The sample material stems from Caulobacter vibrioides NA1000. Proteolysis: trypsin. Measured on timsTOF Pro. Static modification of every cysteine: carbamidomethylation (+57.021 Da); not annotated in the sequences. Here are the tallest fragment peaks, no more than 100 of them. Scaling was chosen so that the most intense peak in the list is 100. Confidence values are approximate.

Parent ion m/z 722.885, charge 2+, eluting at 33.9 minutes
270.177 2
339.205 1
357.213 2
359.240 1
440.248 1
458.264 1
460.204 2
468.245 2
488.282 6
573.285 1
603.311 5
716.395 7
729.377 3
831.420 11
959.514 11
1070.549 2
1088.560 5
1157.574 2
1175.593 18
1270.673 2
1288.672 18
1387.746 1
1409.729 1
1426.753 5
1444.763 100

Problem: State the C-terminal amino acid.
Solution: The residue is arginine (R).

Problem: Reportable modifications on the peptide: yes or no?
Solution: No.

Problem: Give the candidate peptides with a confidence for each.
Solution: {"GVLSEKDIDEALR": 0.99}

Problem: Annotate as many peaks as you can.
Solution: 359.240 [y3], 488.282 [y4], 603.311 [y5], 716.395 [y6], 831.420 [y7], 959.514 [y8], 1088.560 [y9], 1175.593 [y10], 1288.672 [y11], 1387.746 [y12], 270.177 [b3], 357.213 [b4], 729.377 [b7], 1157.574 [b11], 1070.549 [y9-H2O], 339.205 [b4-H2O], 468.245 [b5-H2O], 1444.763 [prec], 458.264 [int. LSEK], 460.204 [int. SEKD]

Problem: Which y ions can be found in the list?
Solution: y3, y4, y5, y6, y7, y8, y9, y10, y11 and y12.

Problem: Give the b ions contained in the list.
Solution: b3, b4, b7 and b11.

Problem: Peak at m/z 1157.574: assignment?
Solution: Ion: b11. m/z: 1157.574. Corresponds to the first 11 residues (GVLSEKDIDEA), charge 1+.